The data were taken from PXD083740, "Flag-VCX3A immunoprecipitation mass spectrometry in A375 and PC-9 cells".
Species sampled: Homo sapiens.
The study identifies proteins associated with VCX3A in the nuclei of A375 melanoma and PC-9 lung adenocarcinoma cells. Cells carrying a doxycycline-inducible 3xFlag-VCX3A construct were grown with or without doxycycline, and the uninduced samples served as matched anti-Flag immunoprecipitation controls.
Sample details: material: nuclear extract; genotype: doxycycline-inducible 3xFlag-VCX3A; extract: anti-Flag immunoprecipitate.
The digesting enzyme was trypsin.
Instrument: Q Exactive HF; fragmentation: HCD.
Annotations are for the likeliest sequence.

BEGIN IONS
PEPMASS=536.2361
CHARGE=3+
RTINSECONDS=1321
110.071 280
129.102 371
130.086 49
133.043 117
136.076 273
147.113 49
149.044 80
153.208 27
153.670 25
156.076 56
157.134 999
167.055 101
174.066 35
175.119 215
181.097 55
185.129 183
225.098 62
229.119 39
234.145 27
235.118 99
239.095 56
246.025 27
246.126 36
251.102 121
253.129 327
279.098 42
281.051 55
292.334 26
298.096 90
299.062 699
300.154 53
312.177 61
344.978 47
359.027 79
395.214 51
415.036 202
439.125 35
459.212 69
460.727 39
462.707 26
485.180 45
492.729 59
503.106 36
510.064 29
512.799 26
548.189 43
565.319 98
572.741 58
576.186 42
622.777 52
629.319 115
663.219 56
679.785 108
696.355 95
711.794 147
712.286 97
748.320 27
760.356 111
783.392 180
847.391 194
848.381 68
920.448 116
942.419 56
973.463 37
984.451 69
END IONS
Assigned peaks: 175.119 y1 | 312.177 y2 | 459.212 y3 | 629.319 y5 | 760.356 y6 | 847.391 y7 | 984.451 y8 | 492.729 y8^2+ | 572.741 y9^2+ | 711.794 y11^2+ | 185.129 b2 | 300.154 b3 | 395.214 y3-CH4SO | 565.319 y5-CH4SO | 783.392 y7-CH4SO | 920.448 y8-CH4SO | 460.727 y8-CH4SO^2+ | 679.785 y11-CH4SO^2+ | 157.134 a2 | 439.125 internal DYC[Carbamidomethyl] | 548.189 internal YC[Carbamidomethyl]HS | 576.186 internal DYC[Carbamidomethyl]H | 110.071 imm. H | 133.043 imm. C(cam) | 136.076 imm. Y
Call: ALDYC[Carbamidomethyl]HSMGIM[Oxidation]HR
Assignment confidence: 0.99
Other possibilities: n/a
Mods: carbamidomethylation on C5 and oxidation on M11 | Elemental formula: C66H103N21O20S3 | Share of listed intensity explained: 51% | Backbone bonds with an ion: 10 of 12 | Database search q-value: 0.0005 | Neutral mass: 1605.686 Da | Order not shown by the fragments: A1-L2, G9-I10